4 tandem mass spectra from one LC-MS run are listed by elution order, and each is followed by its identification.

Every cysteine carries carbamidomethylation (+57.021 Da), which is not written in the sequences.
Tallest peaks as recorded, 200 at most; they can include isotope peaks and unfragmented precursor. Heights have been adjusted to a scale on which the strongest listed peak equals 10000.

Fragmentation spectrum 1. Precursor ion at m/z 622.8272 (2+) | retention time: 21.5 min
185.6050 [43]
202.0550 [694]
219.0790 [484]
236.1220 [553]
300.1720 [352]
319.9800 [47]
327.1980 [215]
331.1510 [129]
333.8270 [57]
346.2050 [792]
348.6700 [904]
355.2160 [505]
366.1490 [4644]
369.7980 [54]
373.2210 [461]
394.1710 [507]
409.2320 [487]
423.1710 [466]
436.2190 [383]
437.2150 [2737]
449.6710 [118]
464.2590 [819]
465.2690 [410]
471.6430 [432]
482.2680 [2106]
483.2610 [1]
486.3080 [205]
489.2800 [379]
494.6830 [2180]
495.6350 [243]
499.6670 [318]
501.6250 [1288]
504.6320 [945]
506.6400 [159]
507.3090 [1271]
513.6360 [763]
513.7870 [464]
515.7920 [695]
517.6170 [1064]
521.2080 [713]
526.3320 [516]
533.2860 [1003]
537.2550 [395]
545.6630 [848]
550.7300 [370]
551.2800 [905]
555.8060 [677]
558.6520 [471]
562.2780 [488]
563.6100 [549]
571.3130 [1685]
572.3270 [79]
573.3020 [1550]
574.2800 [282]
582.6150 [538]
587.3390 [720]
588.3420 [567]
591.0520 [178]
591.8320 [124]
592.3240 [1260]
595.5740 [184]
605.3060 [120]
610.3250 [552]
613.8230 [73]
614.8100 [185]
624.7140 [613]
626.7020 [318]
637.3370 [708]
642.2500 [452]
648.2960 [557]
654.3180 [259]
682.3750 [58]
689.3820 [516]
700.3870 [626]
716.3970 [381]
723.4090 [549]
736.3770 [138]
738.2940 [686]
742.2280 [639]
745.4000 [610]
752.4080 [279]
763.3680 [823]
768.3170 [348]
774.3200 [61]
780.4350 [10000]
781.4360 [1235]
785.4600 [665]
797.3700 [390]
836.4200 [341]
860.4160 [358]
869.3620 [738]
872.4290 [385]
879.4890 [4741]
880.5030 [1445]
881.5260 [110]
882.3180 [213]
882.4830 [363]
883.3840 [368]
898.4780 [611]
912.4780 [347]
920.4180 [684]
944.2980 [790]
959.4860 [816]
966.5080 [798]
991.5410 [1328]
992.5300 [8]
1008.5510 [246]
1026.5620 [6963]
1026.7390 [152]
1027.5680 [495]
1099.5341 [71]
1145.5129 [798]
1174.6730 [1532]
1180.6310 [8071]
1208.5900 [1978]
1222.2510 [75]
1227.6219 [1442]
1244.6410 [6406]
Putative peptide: AM(ox)FVGIQHPTK [99%]
PTMs: oxidation on M2; Calculated monoisotopic mass: 1243.6383 Da; Order taken from the database: A1-M2, H8-K11
Fragment assignments: 219.0790 = b2; 327.1980 = y3-18; 366.1490 = b3; 464.2590 = y4-18; 482.2680 = y4; 513.7870 = y9^2; 592.3240 = y5-18; 610.3250 = y5; 613.8230 = p-18^2; 723.4090 = y6; 763.3680 = b7; 780.4350 = y7; 781.4360 = y7 isotope; 879.4890 = y8; 1008.5510 = y9-18; 1026.5620 = y9; 1027.5680 = y9 isotope; 1244.6410 = p

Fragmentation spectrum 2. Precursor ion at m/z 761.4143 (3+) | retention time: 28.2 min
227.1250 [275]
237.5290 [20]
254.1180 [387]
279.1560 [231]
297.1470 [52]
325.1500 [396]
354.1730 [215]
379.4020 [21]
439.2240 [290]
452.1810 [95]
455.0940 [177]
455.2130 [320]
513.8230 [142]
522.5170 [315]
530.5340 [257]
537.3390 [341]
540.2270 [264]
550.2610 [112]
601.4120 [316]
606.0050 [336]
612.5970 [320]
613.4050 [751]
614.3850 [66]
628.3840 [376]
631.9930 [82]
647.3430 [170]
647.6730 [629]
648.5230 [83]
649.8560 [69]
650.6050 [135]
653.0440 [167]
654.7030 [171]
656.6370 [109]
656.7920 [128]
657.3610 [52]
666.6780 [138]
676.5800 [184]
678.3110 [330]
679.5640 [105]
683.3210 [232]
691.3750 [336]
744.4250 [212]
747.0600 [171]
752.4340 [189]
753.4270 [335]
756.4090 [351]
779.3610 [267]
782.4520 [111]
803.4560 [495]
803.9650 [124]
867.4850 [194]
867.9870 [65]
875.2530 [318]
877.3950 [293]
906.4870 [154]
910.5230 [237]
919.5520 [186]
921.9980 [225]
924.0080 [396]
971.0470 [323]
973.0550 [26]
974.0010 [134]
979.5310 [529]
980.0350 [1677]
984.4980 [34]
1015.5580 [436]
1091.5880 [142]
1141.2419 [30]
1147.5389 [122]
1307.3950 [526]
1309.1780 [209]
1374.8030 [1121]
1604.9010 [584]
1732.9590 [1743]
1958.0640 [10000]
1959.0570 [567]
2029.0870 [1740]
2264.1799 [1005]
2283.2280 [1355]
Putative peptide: (pyro)-QAAAPQQTEAPAPKPAEAKPVAK [90%]
PTMs: cyclisation to pyroglutamate on the N-terminus; Calculated monoisotopic mass: 2281.2066 Da; Order taken from the database: Q1-A3, P5-Q6, A10-A12, P13-K14, P15-E17, A18-K23
Fragment assignments: 254.1180 = b3; 325.1500 = b4; 550.2610 = b6; 613.4050 = y6; 678.3110 = b7; 752.4340 = y15^2; 779.3610 = b8; 910.5230 = y9; 921.9980 = y18-18^2; 979.5310 = y19^2; 1147.5389 = b12; 1374.8030 = y14; 1604.9010 = y16; 1732.9590 = y17; 1958.0640 = y19; 1959.0570 = y19 isotope; 2029.0870 = y20

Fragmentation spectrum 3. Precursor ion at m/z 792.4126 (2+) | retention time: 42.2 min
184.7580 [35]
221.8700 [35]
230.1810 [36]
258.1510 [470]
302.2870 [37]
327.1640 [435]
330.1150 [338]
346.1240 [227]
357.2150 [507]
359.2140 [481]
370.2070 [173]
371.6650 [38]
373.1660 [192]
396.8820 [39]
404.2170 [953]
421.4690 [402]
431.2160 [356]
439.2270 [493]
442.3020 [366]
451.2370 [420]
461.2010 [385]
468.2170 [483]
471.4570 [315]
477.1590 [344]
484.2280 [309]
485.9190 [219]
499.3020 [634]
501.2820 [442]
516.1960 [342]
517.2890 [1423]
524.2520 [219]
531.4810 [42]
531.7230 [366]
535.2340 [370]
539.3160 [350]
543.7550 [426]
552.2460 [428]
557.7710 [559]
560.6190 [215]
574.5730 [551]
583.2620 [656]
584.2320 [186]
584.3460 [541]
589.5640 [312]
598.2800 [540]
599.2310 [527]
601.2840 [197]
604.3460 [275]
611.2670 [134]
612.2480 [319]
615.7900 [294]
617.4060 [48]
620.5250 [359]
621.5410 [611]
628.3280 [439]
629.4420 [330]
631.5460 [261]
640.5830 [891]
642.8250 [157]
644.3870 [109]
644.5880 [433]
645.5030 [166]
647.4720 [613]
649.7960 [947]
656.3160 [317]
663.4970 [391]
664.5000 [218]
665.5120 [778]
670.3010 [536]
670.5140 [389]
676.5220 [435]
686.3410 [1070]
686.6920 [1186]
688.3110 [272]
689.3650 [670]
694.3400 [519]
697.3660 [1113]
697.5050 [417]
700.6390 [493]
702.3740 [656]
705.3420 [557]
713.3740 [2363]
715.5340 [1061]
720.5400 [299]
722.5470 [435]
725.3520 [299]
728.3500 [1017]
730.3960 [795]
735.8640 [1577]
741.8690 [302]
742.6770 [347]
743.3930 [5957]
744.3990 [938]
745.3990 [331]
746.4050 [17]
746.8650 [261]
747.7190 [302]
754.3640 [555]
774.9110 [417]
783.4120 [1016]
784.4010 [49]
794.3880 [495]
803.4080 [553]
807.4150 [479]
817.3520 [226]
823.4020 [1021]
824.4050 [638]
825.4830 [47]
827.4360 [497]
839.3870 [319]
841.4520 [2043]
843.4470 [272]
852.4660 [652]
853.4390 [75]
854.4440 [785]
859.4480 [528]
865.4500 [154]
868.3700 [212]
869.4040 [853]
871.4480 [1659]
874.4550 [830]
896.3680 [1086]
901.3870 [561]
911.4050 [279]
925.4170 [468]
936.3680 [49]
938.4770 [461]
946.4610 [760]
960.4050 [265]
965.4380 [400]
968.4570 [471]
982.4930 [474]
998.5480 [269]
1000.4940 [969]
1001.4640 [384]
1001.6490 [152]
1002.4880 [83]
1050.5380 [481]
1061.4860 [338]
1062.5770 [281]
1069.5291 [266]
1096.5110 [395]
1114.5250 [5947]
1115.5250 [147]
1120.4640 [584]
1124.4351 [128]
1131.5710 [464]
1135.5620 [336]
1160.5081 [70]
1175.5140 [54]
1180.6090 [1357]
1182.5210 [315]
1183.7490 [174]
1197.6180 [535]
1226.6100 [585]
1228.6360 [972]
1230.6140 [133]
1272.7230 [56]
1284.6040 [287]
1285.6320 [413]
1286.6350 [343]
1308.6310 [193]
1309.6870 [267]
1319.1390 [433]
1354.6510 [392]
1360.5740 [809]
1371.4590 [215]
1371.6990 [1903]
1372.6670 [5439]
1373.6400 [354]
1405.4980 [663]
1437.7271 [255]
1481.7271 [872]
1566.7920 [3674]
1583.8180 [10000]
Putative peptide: LVSGLNEQPELQEK [99%]
PTMs: none; Calculated monoisotopic mass: 1582.8203 Da; Order taken from the database: Q12-E13
Fragment assignments: 357.2150 = b4; 404.2170 = y3; 517.2890 = y4; 557.7710 = y9^2; 584.3460 = b6; 628.3280 = y5-18; 642.8250 = y11^2; 686.3410 = y12^2; 713.3740 = b7; 735.8640 = y13^2; 743.3930 = y6; 744.3990 = y6 isotope; 745.3990 = y6 2nd isotope; 746.4050 = y6 3rd isotope; 783.4120 = p-18^2; 841.4520 = b8; 853.4390 = y7-18; 871.4480 = y7; 938.4770 = b9; 982.4930 = y8-18; 1000.4940 = y8; 1096.5110 = y9-18; 1114.5250 = y9; 1115.5250 = y9 isotope; 1180.6090 = b11; 1354.6510 = y12-17; 1371.6990 = y12; 1437.7271 = b13; 1583.8180 = p

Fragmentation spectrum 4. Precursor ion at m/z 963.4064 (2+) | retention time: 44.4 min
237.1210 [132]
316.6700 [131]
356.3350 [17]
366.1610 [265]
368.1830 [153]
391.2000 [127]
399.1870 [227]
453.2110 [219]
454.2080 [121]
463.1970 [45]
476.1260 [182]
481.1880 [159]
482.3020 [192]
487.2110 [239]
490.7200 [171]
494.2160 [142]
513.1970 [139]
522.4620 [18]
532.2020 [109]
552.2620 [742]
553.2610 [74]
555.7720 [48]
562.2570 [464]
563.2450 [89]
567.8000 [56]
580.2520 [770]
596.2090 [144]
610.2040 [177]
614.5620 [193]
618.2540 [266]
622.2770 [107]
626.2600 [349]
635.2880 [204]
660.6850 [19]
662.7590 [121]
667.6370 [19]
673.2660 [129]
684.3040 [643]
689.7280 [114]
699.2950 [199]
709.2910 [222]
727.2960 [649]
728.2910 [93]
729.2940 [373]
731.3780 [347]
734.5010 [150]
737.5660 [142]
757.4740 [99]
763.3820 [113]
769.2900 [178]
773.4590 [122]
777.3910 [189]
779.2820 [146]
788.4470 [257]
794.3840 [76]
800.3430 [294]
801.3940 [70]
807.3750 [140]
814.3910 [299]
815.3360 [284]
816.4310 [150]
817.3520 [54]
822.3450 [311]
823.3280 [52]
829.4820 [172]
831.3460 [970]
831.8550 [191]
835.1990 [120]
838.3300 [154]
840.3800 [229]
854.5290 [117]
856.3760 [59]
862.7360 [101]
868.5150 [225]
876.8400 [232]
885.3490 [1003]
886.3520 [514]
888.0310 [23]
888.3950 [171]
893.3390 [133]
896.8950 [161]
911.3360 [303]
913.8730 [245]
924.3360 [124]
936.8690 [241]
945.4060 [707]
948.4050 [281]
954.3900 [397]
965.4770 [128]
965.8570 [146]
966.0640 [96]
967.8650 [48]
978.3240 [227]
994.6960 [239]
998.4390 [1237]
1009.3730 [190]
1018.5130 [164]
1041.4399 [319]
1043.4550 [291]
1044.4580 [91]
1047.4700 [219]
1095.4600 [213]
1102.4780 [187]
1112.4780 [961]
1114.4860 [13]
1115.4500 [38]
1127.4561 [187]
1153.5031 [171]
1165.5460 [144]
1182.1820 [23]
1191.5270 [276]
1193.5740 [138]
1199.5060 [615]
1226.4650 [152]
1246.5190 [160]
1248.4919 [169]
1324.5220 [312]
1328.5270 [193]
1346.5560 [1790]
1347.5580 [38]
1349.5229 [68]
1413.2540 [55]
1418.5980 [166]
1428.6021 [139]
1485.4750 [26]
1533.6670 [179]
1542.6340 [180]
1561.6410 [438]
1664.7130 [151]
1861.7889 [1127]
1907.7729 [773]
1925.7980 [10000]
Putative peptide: TYTDVM(ox)SNLSDETDYR [99%]
PTMs: oxidation on M6; Calculated monoisotopic mass: 1924.7997 Da; Order taken from the database: T1-Y2, S10-T13, D14-R16
Fragment assignments: 237.1210 = a2; 366.1610 = b3; 453.2110 = y3; 481.1880 = b4; 490.7200 = y8-18^2; 552.2620 = a5; 553.2610 = a5 isotope; 562.2570 = b5-18; 580.2520 = b5; 699.2950 = a6; 709.2910 = b6-18; 727.2960 = b6; 822.3450 = y14-18^2; 831.3460 = y14^2; 831.8550 = y14^2 isotope; 885.3490 = y7; 886.3520 = y7 isotope; 911.3360 = b8-17; 954.3900 = p-18^2; 998.4390 = y8; 1041.4399 = b9; 1095.4600 = y9-17; 1112.4780 = y9; 1199.5060 = y10; 1226.4650 = b11-17; 1328.5270 = y11-18; 1346.5560 = y11; 1347.5580 = y11 isotope; 1428.6021 = y12-17; 1542.6340 = y13-18; 1925.7980 = p

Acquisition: Protease: trypsin. Instrument of acquisition: timsTOF Pro.